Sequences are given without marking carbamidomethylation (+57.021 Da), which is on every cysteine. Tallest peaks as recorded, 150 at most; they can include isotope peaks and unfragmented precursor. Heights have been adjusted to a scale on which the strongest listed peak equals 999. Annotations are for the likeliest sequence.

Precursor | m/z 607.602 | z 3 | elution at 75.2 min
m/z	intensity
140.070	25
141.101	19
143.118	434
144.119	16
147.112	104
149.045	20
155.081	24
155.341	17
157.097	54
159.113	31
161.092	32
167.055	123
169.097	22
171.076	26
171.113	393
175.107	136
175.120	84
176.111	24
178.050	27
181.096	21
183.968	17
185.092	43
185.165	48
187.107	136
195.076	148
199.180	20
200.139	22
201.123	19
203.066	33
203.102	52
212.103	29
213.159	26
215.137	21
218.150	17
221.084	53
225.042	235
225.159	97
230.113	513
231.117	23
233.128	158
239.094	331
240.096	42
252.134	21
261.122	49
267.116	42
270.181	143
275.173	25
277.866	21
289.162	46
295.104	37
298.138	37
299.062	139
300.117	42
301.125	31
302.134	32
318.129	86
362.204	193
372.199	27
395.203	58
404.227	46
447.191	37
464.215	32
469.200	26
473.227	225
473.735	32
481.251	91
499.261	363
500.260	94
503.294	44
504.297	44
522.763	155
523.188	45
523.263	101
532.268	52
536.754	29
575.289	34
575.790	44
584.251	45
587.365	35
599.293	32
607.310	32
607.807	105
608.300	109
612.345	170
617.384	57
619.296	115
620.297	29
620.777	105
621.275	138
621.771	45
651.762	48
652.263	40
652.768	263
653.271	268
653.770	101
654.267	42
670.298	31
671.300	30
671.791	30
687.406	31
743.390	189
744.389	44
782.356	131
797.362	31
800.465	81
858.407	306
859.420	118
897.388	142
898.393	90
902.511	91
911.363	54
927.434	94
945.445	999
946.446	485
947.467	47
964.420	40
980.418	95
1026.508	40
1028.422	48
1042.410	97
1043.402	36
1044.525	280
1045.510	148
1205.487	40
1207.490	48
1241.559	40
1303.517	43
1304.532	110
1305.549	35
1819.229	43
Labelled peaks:
m/z 175.120: y(1) +R
m/z 395.203: y(3) +GY
m/z 532.268: y(4) +H
m/z 619.296: y(5) +S
m/z 782.356: y(6) +Y
m/z 897.388: y(7) +D
m/z 1207.490: y(9) +YM(+15.99)
m/z 1304.532: y(10) +P
m/z 652.768: y(10)++
m/z 230.113: b(2) +TQ
m/z 980.418: y(8)-CH4SO
m/z 620.777: y(10)-CH4SO++
m/z 212.103: b(2)-H2O
m/z 499.261: b(5)-H2O
m/z 231.117: b(2) 13C
m/z 500.260: b(5)-H2O 13C
m/z 620.297: y(5) 13C
m/z 621.275: y(10)-CH4SO++ 13C
m/z 621.771: y(10)-CH4SO++ 13C2
m/z 653.271: y(10)++ 13C
m/z 653.770: y(10)++ 13C2
m/z 654.267: y(10)++ 13C3
m/z 898.393: y(7) 13C
Top hit: TQVSTPYM(+15.99)DYSHGYR
Assignment confidence: highly likely, 90%
Mods: oxidation on M8
Formula: C79H113N21O27S
Intensity explained: 24%
Bond coverage: 9 of 14
Species: Bdellovibrio bacteriovorus
Likely interfering peptide: GLVSDMIHGGTK [z=2] - y(1) 147.112, b(2) 171.113, b(3) 270.181, y(4) 362.204, y(6) 612.345, y(7) 743.390, y(9) 945.445

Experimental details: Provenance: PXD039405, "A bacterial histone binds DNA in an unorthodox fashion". Experimental condition: organism: Bdellovibrio bacteriovorus; material: cells; extract: whole cell extract; method: Q Exactive, HCD, 120 min gradient. The digestion used trypsin. Frag. method: HCD.